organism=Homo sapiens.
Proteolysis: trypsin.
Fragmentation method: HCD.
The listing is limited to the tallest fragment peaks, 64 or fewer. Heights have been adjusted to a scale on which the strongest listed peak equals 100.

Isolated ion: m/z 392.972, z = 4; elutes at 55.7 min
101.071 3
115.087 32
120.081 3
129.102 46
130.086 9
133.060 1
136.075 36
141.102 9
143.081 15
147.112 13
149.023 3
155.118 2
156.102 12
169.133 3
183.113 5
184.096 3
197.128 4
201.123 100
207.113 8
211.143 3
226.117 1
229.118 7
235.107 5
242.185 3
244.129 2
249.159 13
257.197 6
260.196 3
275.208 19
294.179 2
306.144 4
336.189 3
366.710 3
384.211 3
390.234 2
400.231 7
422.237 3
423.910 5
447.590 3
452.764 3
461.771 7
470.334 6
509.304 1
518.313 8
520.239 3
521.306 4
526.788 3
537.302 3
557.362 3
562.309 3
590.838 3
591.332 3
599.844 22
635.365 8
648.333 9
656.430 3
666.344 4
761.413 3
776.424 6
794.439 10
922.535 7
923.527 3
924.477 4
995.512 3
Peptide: DIAAYIKKEFDKK, probability 99%
Modifications: none
Elemental formula: C73H117N17O21
Monoisotopic mass: 1567.8610 Da
Protein match: Dynein light chain 2, cytoplasmic (DYNLL2, Q96FJ2)
Residues: 37-49
Neutral mass: 1567.859 Da
Residues the ladder does not order: D1-I2
Explained peaks: y1 at 147.112, y2 at 275.208, y3 at 390.234, y4 at 537.302, y5 at 666.344, y6 at 794.439, y7 at 922.535, y7²⁺ at 461.771, y8²⁺ at 518.313, y9²⁺ at 599.844, y9³⁺ at 400.231, y10²⁺ at 635.365, y10³⁺ at 423.910, y11³⁺ at 447.590, b2 at 229.118, y1-H2O at 129.102, y1-NH3 at 130.086, y2-H2O at 257.197, y5-H2O at 648.333, y6-H2O at 776.424, y7-H2O²⁺ at 452.764, y8-H2O²⁺ at 509.304, y9-H2O²⁺ at 590.838, y9-NH3²⁺ at 591.332, a2 at 201.123, AA-CO internal at 115.087, AA internal at 143.081, AY-CO internal at 207.113, AY internal at 235.107, IK internal at 242.185, DK internal at 244.129, AAY internal at 306.144, KEFD internal at 520.239, immonium F at 120.081, immonium Y at 136.075